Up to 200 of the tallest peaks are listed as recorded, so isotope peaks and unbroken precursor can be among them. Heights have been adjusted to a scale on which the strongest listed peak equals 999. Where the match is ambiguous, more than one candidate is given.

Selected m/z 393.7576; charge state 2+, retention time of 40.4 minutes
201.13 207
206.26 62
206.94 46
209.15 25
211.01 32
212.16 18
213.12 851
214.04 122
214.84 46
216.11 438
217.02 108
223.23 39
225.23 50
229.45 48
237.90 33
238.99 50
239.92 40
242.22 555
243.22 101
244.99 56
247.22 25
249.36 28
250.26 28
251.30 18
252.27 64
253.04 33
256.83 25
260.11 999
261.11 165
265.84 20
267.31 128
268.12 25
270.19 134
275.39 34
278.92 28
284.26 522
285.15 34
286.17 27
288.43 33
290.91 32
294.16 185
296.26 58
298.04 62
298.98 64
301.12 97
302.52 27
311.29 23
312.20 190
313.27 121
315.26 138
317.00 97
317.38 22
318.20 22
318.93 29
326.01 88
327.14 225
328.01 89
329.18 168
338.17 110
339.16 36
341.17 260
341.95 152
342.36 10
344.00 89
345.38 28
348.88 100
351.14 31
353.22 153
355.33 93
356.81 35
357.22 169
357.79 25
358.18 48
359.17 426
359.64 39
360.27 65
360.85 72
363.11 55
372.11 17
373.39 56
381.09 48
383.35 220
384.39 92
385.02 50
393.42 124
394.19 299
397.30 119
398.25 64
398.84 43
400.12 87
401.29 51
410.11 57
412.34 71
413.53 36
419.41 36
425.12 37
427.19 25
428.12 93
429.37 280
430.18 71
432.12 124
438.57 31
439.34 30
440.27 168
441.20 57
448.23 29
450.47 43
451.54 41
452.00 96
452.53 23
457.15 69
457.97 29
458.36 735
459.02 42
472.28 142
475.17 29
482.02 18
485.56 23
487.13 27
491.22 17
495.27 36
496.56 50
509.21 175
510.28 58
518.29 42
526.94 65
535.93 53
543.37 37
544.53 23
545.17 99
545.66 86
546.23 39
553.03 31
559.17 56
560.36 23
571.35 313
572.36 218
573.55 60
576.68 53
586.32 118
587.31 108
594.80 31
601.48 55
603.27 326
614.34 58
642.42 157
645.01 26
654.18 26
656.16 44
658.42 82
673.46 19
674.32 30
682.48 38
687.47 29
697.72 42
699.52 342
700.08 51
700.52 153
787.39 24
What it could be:
1. SGAIVVLK, probability 99%
PTMs: none; Theoretical neutral mass: 785.5011 Da; Mass error: -0.6 ppm; Share of listed intensity explained: 26%; Bond coverage: 6 of 7; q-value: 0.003; Neutral mass: 785.501 Da; Cleavage: one end was not made by the enzyme; Order not shown by the fragments: L7-K8
Labelled peaks: 216.11 (b3) | 242.22 (y2-H2O) | 260.11 (y2) | 329.18 (b4) | 359.17 (y3) | 458.36 (y4) | 571.35 (y5) | 642.42 (y6) | 699.52 (y7)

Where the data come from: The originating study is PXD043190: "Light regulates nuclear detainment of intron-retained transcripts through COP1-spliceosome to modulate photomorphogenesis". The sample is from Arabidopsis thaliana. Recorded for this sample: genotype: DCS5 overexpression (YFP tag); treatment: immunoprecipitation bait DCS5 (YFP tag). enzyme=trypsin. The instrument was Orbitrap Fusion, and the fragmentation method was HCD. Fragments were measured at unit resolution, so match them within 0.5 m/z.